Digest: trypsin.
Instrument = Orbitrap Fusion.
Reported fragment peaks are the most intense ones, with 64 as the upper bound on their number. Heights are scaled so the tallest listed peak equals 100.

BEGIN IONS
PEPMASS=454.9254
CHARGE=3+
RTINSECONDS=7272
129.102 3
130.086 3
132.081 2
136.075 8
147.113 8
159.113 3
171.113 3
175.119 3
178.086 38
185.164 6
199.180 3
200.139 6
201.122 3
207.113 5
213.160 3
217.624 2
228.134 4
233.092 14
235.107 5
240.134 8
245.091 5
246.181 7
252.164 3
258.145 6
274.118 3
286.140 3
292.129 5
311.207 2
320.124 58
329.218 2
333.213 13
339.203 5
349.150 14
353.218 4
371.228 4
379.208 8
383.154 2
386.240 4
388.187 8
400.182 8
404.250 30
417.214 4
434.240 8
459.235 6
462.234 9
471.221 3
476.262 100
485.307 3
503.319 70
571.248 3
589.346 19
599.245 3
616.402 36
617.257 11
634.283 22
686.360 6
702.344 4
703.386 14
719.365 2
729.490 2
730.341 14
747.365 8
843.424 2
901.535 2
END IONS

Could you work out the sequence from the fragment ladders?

The precursor has m/z 454.9254 and charge 3+, which gives a neutral mass of 1361.754 Da.

Take water plus a proton (19.018) as the start and read the y series from the C-terminus:
y1 147.113: +128.095 = K
y2 246.181: +99.068 = V
y3 333.213: +87.032 = S
y4 404.250: +71.037 = A
y5 503.319: +99.069 = V
y6 616.402: +113.083 = L/I
y7 729.490: +113.088 = L/I
y9 901.535: +172.045 = a mass that would fit D + G
From the final y ion to the whole peptide (MH+): 461.23 = a gap that this step does not resolve

b-ion series, N-terminus onward, starting at 1.007 (a proton):
b2 235.107: +234.100 = a mass that would fit A + Y, or F + S, or H + P
b3 349.150: +114.043 = N
b4 462.234: +113.084 = L/I
b6 634.283: +172.049 = a mass that would fit D + G
b7 747.365: +113.082 = L/I

These singly charged ions give only part of the sequence: {234.100}NL{172.049}LLVASVK. Mass does not tell L from I, so L stands for either.

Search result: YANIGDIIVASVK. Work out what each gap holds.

234.100 Da is YA, whose residues add up to 234.100.
172.049 Da is GD, whose residues add up to 172.048.
Whole peptide: calculated 1361.755 Da, measured 1361.754.

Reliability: 99%
Fragment matches: 129.102: y1-H2O+ | 130.086: y1-NH3+ | 136.075: immonium Y | 147.113: y1+ | 171.113: IG internal | 185.164: IV-CO internal | 200.139: NI-CO internal | 207.113: a2+ | 213.160: IV internal | 228.134: NI internal | 235.107: b2+ | 240.134: VAS-H2O internal | 246.181: y2+ | 252.164: y5++ | 258.145: VAS internal | 286.140: IGD internal | 333.213: y3+ | 349.150: b3+ | 371.228: IVAS internal | 386.240: y4-H2O+ | 400.182: NIGD internal | 404.250: y4+ | 434.240: a4+ | 462.234: b4+ | 485.307: y5-H2O+ | 503.319: y5+ | 616.402: y6+ | 617.257: b6-NH3+ | 634.283: b6+ | 729.490: y7+ | 730.341: b7-NH3+ | 747.365: b7+ | 843.424: b8-NH3+ | 901.535: y9+